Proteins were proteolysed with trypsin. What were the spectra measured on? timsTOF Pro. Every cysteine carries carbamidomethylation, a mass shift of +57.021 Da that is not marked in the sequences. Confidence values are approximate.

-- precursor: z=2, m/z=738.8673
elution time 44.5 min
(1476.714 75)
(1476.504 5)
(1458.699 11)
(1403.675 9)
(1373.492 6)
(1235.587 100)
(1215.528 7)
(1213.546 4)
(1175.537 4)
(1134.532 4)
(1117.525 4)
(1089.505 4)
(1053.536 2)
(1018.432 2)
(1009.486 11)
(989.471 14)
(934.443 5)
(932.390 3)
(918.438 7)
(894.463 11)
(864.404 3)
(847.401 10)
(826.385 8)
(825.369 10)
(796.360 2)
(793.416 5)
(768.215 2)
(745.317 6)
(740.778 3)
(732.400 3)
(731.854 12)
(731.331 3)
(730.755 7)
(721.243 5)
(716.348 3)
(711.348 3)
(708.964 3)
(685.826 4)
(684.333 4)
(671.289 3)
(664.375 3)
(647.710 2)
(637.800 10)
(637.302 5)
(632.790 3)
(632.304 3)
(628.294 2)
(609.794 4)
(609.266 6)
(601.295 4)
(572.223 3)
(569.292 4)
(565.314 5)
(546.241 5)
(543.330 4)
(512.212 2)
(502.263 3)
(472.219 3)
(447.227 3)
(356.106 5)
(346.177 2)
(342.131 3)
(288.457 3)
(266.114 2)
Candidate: IQPEDTEVAGYVR, confident, 99%
Modified residues: none; Chemical formula: C64H101N17O23; Error: -3.8 ppm; Intensity explained: 29%; Backbone bonds with an ion: 6 of 12
Identified fragments:
565.314	y5+
664.375	y6+ +V
793.416	y7+ +E
894.463	y8+ +T
1009.486	y9+ +D
1235.587	y11+ +PE
342.131	int PED
671.289	int PEDTEV